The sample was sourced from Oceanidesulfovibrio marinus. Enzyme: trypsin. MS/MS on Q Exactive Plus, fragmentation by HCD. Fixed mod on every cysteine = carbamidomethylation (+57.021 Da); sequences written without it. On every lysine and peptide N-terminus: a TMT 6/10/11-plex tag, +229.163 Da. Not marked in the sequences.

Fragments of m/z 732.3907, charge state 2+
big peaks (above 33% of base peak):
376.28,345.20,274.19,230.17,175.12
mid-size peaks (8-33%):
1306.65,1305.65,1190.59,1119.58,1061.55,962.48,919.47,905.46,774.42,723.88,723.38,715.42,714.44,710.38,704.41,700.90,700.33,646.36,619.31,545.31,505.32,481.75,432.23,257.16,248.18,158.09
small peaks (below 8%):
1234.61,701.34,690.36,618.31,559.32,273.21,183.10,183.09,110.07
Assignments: 175.12 y(1) | 274.19 y(2) | 559.32 y(5) | 690.36 y(6) | 919.47 y(8) | 1119.58 y(10) | 345.20 b(1) | 432.23 b(2) | 545.31 b(3) | 646.36 b(4) | 774.42 b(5) | 905.46 b(6) | 962.48 b(7) | 1061.55 b(8) | 1190.59 b(9) | 158.09 y(1)-17 | 257.16 y(2)-17 | 723.38 precursor-18^2 | 230.17 cleaved tag | 723.88 precursor-18^2 isotope
Sequences that fit:
* DSLTQMGVEVR [99%]
Modifications: only the fixed ones
Precursor error: +1.1 ppm
Intensity explained: 62%
Bonds covered: 10 of 10
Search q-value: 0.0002
Source protein: Cysteine--tRNA ligase (cysS, A0ABX6NER0)
Position in protein: 464-474
Measured neutral mass: 1462.767 Da